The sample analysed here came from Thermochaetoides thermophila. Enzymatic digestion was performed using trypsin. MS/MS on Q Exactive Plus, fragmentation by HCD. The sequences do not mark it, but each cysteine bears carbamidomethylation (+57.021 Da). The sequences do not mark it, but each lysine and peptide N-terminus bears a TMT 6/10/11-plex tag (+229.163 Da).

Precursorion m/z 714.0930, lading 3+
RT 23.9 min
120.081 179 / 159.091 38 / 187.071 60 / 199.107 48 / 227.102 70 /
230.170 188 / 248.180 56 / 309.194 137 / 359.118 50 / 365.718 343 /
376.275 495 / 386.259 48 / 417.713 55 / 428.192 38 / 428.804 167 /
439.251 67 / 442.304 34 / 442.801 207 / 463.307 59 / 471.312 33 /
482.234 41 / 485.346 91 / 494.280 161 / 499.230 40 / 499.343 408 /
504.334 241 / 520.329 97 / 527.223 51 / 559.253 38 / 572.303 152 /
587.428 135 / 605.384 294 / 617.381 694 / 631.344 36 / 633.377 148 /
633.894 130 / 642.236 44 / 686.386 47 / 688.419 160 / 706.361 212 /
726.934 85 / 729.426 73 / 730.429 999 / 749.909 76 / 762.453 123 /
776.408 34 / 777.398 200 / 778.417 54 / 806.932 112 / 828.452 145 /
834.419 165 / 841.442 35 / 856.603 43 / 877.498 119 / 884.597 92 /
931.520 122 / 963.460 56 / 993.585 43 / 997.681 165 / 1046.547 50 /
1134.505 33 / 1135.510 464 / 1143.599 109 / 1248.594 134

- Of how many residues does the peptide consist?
  The peptide is 14 residues long.

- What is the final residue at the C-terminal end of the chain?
  K (lysine).

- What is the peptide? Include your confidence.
    KPSILPN(deam)GWAPGSK, probability 99%

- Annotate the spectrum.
    159.091 W immonium
  230.170 intact tag
  309.194 y4++
  376.275 y1
  386.259 b3++
  439.251 int(ILPN(deam))
  442.801 b4++
  463.307 y2
  499.343 b5++
  520.329 y3
  527.223 int(PN(deam)GWA)
  572.303 y9++
  587.428 b1
  605.384 b7++
  617.381 y4
  633.894 b8++
  688.419 y5
  726.934 b9++
  762.453 b10++
  856.603 a4
  884.597 b4
  931.520 y7
  997.681 b5
  1046.547 y8
  1143.599 y9

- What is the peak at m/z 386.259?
  The m/z 386.259 peak is b3++, meaning the first 3 residues (KPS), charge 2+.

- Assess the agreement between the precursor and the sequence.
  Theory gives m/z 714.0960; the error is then -4.1 ppm.

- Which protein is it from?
  Tyrosinase copper-binding domain-containing protein (CTHT_0018720, G0S2W4, Chaetomium thermophilum), residues 87 to 100.